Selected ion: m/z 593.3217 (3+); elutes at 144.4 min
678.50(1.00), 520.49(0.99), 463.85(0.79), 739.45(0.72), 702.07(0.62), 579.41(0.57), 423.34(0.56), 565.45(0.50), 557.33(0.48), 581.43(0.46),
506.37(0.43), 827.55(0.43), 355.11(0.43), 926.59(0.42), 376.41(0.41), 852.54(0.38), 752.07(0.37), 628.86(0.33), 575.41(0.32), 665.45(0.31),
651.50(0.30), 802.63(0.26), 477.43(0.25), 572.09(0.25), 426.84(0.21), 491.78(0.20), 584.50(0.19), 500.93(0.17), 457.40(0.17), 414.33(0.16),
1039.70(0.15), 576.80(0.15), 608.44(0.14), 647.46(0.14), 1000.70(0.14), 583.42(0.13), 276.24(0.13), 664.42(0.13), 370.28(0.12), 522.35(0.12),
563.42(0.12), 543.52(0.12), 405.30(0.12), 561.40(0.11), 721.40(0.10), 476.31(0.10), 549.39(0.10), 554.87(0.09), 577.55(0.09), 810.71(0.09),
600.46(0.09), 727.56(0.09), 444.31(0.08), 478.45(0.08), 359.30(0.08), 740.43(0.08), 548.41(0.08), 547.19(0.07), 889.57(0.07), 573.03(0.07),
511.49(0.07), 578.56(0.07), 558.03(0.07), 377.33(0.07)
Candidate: (tmt)-NLPSGEVLC(cam)GVFTR
Certainty: 99%
Close rivals: n/a
Mods: a TMT 6/10/11-plex tag on the N-terminus and carbamidomethylation on C9 | Calculated mass: 1776.9395 Da | Bond coverage: 9 of 13 | Protein's organism: Homo sapiens | Order not shown by the fragments: N1-L2, P3-E6
Labelled peaks:
678.50(1.00) b11^2, 520.49(0.99) b8^2, 463.85(0.79) b7^2, 739.45(0.72) y6, 702.07(0.62) ?, 579.41(0.57) y5, 423.34(0.56) y3, 565.45(0.50) ?, 557.33(0.48) ?, 581.43(0.46) ?,
506.37(0.43) ?, 827.55(0.43) b6, 355.11(0.43) ?, 926.59(0.42) b7, 376.41(0.41) ?, 852.54(0.38) y7, 752.07(0.37) b12^2, 628.86(0.33) b10^2, 575.41(0.32) ?, 665.45(0.31) ?,
651.50(0.30) ?, 802.63(0.26) b13^2, 477.43(0.25) ?, 572.09(0.25) ?, 426.84(0.21) y7^2, 491.78(0.20) ?, 584.50(0.19) ?, 500.93(0.17) ?, 457.40(0.17) b2, 414.33(0.16) ?,
1039.70(0.15) b8, 576.80(0.15) ?, 608.44(0.14) ?, 647.46(0.14) ?, 1000.70(0.14) ?, 583.42(0.13) ?, 276.24(0.13) y2, 664.42(0.13) ?, 370.28(0.12) y6^2, 522.35(0.12) y4,
563.42(0.12) ?, 543.52(0.12) ?, 405.30(0.12) y3-H2O, 561.40(0.11) y5-H2O, 721.40(0.10) y6-H2O, 476.31(0.10) y8^2, 549.39(0.10) ?, 554.87(0.09) ?, 577.55(0.09) ?, 810.71(0.09) ?,
600.46(0.09) b9^2, 727.56(0.09) ?, 444.31(0.08) ?, 478.45(0.08) ?, 359.30(0.08) ?, 740.43(0.08) y6 iso1, 548.41(0.08) ?, 547.19(0.07) ?, 889.57(0.07) ?, 573.03(0.07) ?,
511.49(0.07) b8-H2O^2, 578.56(0.07) ?, 558.03(0.07) ?, 377.33(0.07) ?

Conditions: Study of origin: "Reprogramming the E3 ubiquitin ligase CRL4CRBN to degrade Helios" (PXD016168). This one is from Homo sapiens. Sample details: run type: fraction series; strain: Jurkat; material: cells; health: T-cell acute lymphoblastic leukemia cell line; time: 4 hours; tmt channels: vehicle (DMSO) x3, ALV1 1 µM, ALV2 1 µM; fraction: 16. Proteins were cut into peptides with trypsin. Measured on Orbitrap Fusion Lumos (CID). Fragment masses are of low resolution, good to about 0.5 m/z.